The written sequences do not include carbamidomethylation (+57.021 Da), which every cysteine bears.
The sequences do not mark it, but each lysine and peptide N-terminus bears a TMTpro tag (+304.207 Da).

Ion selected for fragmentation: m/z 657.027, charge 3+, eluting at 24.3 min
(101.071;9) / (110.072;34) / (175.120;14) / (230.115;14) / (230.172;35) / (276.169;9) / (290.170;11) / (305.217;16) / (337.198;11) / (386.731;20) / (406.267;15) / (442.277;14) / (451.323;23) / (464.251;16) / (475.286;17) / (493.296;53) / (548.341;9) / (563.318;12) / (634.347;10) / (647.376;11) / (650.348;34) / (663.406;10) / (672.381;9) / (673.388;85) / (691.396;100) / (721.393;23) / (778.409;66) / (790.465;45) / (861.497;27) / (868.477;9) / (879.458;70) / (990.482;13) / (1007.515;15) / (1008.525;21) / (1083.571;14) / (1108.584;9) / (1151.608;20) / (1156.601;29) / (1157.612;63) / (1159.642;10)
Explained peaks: 175.120 -> y1 +R; 276.169 -> y2 +T; 464.251 -> y4 +TS; 563.318 -> y5 +V; 650.348 -> y6 +S; 721.393 -> y7 +A; 778.409 -> y8 +G; 879.458 -> y9 +T; 1007.515 -> y10 +Q; 406.267 -> b1 +T; 493.296 -> b2 +S; 691.396 -> b4 +PT; 790.465 -> b5 +V; 861.497 -> b6 +A; 990.482 -> y10-NH3; 475.286 -> b2-H2O; 673.388 -> b4-H2O; 663.406 -> a4; 230.115 -> internal TQ; 101.071 -> Imm-Q; 305.217 -> intact tag
Proposed peptides:
1. TSPTVATQTGASVTSTR 99%
PTMs: only the fixed ones; Elemental formula: C75[13C]7H142N22[15N]2O31; Theoretical neutral mass: 1968.0448 Da; Bonds covered: 14 of 16; Protein: Protein FAM117B (Fam117b, Q3U3E2); Position in protein: 101-117; Taxon: Mus musculus; Order taken from the database: P3-T4, T14-S15

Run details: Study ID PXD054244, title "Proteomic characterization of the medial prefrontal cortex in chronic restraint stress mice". The sample was prepared from Mus musculus. Medial prefrontal cortex lysed in SDS buffer with protease inhibitors, reduced with DTT, alkylated with iodoacetamide, acetone precipitated, digested, TMT labelled; LC-MS/MS on Orbitrap Fusion Lumos. Protease used: trypsin. Instrument: Orbitrap Fusion Lumos.